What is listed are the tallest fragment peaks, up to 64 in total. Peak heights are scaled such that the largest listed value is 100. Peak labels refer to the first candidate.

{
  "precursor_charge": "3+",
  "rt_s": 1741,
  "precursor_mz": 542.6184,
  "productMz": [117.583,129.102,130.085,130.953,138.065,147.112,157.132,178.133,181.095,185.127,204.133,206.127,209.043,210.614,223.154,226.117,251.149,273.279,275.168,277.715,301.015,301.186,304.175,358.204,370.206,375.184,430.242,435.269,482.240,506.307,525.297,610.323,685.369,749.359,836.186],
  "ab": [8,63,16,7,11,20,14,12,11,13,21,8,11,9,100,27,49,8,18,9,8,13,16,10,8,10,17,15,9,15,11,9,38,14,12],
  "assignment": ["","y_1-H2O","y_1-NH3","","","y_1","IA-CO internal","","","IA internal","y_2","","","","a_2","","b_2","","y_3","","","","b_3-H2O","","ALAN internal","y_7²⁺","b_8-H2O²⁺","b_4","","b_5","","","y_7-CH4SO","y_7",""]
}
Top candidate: HIALANKEPM[+15.9949]VMAGK
Match confidence: about even, 55%
Next best: HIALANKEPMVM[+15.9949]AGK (about even, 45%)
Source protein: 1-deoxy-D-xylulose 5-phosphate reductoisomerase (dxr, A0A0K2GA35)
Protein positions: 117-131
Measured neutral mass: 1624.833 Da

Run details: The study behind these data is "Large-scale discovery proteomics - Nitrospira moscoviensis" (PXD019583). The biological material was derived from Nitrospira moscoviensis. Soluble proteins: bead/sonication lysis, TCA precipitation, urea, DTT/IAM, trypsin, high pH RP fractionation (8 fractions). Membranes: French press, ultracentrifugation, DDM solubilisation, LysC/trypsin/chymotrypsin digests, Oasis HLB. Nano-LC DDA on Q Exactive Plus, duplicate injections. The sample: run type: fraction series; strain: M-1; genome: NZ_CP011801.1; material: cells; medium: NOB mineral salts medium with nitrite; setting: membrane bioreactor, steady state; extract: soluble protein fraction, high pH reversed-phase fractionated; fraction: high pH fraction 5. The enzyme used for digestion was trypsin.